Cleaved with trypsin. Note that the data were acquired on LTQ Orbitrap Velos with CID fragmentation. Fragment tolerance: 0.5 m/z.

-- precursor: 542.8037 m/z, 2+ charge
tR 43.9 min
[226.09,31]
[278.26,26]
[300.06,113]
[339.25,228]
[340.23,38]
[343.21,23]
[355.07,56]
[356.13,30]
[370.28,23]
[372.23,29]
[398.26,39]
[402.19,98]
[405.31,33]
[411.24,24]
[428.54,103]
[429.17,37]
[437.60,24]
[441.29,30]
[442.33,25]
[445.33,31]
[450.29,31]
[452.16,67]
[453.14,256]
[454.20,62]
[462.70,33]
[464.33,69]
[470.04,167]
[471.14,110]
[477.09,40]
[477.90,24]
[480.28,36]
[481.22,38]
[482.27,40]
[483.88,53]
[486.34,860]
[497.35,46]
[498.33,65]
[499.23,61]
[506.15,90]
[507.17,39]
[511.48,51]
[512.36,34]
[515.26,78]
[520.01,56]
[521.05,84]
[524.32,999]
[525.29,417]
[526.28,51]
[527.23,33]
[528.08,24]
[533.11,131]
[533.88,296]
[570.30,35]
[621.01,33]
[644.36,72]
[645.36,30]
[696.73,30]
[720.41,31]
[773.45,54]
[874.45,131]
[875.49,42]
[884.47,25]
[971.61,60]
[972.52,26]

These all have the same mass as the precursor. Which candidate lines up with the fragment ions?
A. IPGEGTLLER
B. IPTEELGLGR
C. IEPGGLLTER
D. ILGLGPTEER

Result: B, IPTEELGLGR. Matched b and y ions stand at 5 for A, 10 for B, 5 for C and 4 for D.

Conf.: 0.99
Ion assignments: 486.34 y9^2 | 533.88 p-18^2 | 874.45 y8 | 402.19 y4 | 515.26 y5 | 644.36 y6 | 498.33 y5-17 | 773.45 y7 | 497.35 y5-18 | 875.49 y8+i | 570.30 b5 | 645.36 y6+i | 441.29 b4